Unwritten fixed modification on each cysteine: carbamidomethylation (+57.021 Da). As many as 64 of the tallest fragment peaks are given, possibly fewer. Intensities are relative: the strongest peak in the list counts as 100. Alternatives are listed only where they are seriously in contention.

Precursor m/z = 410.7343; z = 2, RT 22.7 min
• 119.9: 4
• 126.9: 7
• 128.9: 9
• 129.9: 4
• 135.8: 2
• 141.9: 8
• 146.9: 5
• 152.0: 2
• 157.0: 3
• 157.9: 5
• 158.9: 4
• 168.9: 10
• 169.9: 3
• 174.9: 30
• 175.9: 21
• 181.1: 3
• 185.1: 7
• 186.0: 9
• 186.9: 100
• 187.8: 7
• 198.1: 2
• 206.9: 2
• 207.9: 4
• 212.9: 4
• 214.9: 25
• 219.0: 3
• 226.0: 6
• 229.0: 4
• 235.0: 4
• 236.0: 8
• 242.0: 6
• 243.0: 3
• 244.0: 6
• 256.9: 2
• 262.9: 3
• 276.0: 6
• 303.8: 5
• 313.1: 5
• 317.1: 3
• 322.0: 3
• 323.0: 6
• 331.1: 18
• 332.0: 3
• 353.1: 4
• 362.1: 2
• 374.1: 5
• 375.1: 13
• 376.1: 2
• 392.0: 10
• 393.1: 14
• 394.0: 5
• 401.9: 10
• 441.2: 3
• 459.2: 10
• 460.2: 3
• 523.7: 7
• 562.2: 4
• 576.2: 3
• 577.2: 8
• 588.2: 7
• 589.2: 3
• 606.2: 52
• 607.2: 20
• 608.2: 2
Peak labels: y1 (146.9), y2 (244.0), y3 (331.1), y4 (459.2), y5 (606.2), b2 (214.9), b3 (362.1), b5 (577.2), y3-H2O (313.1), y4-H2O (441.2), a2 (186.9), precursor-H2O 2+ (401.9), imm. F (119.9), y4 iso1 (460.2), y5 iso1 (607.2)
Likeliest peptide: DVFKSPK [99%]
PTMs: none
Formula: C38H61N9O11
Calculated monoisotopic mass: 819.4491 Da
Matched intensity: 48%
Backbone bonds with an ion: 5 of 6
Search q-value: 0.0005
Organism: Escherichia coli
Precursor neutral mass: 819.454 Da
Residues the ladder does not order: D1-V2

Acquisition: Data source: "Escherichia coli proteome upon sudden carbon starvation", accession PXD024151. Biological source: Escherichia coli. The peptides result from digestion with trypsin. Fragmentation was carried out by CID, with LTQ Orbitrap Elite as the instrument. The fragment scans are low resolution (about ±0.5 m/z).